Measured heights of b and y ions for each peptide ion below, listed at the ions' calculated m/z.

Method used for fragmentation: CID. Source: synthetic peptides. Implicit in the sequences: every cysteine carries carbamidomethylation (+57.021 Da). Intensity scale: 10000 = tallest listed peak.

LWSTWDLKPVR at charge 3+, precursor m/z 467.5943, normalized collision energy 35
300.171, 1400 b2; 306.713, 600 y5^2+; 371.240, 200 y3; 457.266, 100 y7^2+;
507.790, 300 y8^2+; 551.306, 10000 y9^2+; 644.346, 1600 y10^2+

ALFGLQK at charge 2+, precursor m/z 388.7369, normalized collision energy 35
147.113, 100 y1; 185.128, 2900 b2; 296.676, 500 y5^2+; 332.197, 400 b3;
353.218, 200 y6^2+; 445.277, 1100 y4; 502.302, 100 b5; 592.345, 10000 y5;
630.361, 300 b6

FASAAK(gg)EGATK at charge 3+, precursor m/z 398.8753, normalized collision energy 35
147.113, 200 y1; 219.113, 1801 b2; 248.160, 300 y2; 306.145, 200 b3;
319.198, 300 y3; 345.682, 400 b6^2+; 374.203, 2800 y6^2+; 376.219, 2100 y4;
377.182, 500 b4; 409.722, 800 y7^2+; 410.203, 600 b7^2+; 438.714, 200 b8^2+;
445.241, 600 y8^2+; 448.219, 500 b5; 488.757, 10000 y9^2+; 505.262, 1899 y5;
524.275, 1700 y10^2+; 524.757, 700 b10^2+; 747.400, 100 y6; 818.437, 100 y7

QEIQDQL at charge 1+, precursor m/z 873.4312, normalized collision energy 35
258.108, 200 b2; 260.160, 500 y2; 371.193, 1300 b3; 375.187, 900 y3;
499.251, 2300 b4; 503.246, 4199 y4; 614.278, 5498 b5; 616.330, 5698 y5;
742.337, 10000 b6; 745.373, 300 y6

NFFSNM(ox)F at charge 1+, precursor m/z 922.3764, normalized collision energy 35
262.119, 600 b2; 409.187, 4099 b3; 496.219, 2500 b4; 514.197, 7998 y4;
610.262, 200 b5; 661.265, 10000 y5; 757.297, 7002 b6

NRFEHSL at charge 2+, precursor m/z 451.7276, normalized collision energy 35
219.134, 1395 y2; 342.664, 5581 b5^2+; 356.193, 698 y3; 386.180, 10000 b6^2+;
394.706, 4883 y6^2+; 547.262, 1860 b4; 684.321, 3022 b5

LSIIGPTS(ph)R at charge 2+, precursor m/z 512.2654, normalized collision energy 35
175.119, 200 y1; 201.123, 700 b2; 314.207, 2200 b3; 342.117, 200 y2;
355.665, 300 y6^2+; 412.207, 2300 y7^2+; 427.292, 3701 b4; 443.165, 300 y3;
484.313, 6602 b5; 540.218, 2500 y4; 581.366, 200 b6; 597.239, 10000 y5;
710.323, 3501 y6; 823.407, 1000 y7; 910.439, 200 y8

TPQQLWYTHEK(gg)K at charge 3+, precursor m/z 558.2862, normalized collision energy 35
199.108, 1579 b2; 327.166, 1053 b3; 328.180, 4213 y4^2+; 378.704, 3159 y5^2+;
389.251, 4740 y2; 455.225, 1579 b4; 460.235, 9479 y6^2+; 518.293, 5263 y3;
568.309, 1053 b5; 578.283, 1053 b9^2+; 609.817, 8425 y8^2+; 642.804, 3686 b10^2+;
655.352, 4213 y4; 673.846, 5263 y9^2+; 737.875, 10000 y10^2+; 754.388, 1579 b6;
756.400, 3159 y5; 763.873, 3159 b11^2+; 786.402, 4740 y11^2+; 917.452, 1053 b7;
919.463, 1053 y6

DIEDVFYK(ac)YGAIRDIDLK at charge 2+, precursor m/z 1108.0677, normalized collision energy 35
375.224, 500 y3; 473.188, 900 b4; 488.308, 1400 y4; 500.793, 200 y9^2+;
572.256, 800 b5; 603.335, 900 y5; 608.282, 100 b9^2+; 636.793, 300 b10^2+;
672.311, 200 b11^2+; 719.325, 800 b6; 728.853, 100 b12^2+; 748.909, 200 y12^2+;
759.436, 3401 y6; 806.904, 600 b13^2+; 822.443, 2000 y13^2+; 864.417, 400 b14^2+;
872.520, 10000 y7; 882.388, 1600 b7; 920.959, 400 b15^2+; 929.491, 2400 y15^2+;
943.557, 1600 y8; 978.473, 1899 b16^2+; 1000.579, 4199 y9; 1052.494, 3101 b8;
1163.642, 3000 y10; 1215.557, 500 b9; 1272.578, 500 b10; 1333.747, 1600 y11;
1343.615, 300 b11; 1496.811, 600 y12; 1612.801, 500 b13; 1643.879, 700 y13;
1727.828, 700 b14; 1840.912, 700 b15; 1955.938, 1600 b16